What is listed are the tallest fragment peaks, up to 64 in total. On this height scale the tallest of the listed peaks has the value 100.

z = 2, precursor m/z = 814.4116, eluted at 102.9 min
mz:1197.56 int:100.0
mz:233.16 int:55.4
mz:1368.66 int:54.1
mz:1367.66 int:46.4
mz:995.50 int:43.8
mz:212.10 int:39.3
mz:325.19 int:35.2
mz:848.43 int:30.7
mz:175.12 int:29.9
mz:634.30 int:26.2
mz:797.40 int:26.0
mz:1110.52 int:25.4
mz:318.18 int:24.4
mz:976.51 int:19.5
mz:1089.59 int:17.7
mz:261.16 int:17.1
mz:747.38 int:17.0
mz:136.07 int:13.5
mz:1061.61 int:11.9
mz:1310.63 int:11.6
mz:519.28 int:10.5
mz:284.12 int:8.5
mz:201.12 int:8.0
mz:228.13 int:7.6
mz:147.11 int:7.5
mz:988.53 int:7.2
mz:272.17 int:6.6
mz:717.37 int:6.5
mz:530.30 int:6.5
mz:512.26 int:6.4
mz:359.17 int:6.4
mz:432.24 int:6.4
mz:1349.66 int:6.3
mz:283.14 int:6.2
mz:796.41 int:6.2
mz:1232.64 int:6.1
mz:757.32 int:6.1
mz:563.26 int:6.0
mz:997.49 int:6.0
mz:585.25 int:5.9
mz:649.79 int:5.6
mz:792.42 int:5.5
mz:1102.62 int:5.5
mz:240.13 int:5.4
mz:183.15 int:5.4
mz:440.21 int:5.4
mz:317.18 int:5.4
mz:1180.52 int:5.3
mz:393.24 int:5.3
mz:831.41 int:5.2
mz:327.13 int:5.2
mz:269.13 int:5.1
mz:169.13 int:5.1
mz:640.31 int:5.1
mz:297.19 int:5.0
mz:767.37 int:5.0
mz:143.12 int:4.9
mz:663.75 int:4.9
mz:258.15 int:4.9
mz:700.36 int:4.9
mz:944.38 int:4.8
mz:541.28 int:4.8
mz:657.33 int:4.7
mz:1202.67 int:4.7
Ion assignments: 175.12 y1, 563.26 y4, 634.30 y5, 747.38 y6, 848.43 y7, 995.50 y8, 1110.52 y9, 1197.56 y10, 1310.63 y11, 1367.66 y12, 261.16 b2, 318.18 b3, 831.41 y7-NH3, 1349.66 y12-H2O, 976.51 b9-H2O, 233.16 a2, 201.12 int(LS), 240.13 int(GLS-H2O), 258.15 int(GLS), 1368.66 y12 isotope
Suggested sequence: FIGLSDFTIAQMER
Match confidence: very high
Could also be: none in contention
Modified residues: none
Monoisotopic mass: 1626.8076 Da
Share of listed intensity explained: 59%
Backbone bonds with an ion: 10 of 13
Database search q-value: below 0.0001
Precursor neutral mass: 1626.809 Da
Residues whose order the peaks leave open: F1-I2, Q11-E13

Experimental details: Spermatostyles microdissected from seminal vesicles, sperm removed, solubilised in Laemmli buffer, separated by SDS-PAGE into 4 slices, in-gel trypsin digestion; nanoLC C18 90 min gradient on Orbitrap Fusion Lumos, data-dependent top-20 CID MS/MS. Conditions of this sample: organism: Cuerna striata; material: spermatostyles (pooled from several males); extract: SDS-PAGE gel slice, in-gel tryptic digest; fraction: gel slice 2. Enzyme: trypsin. What were the spectra measured on? Orbitrap Fusion Lumos.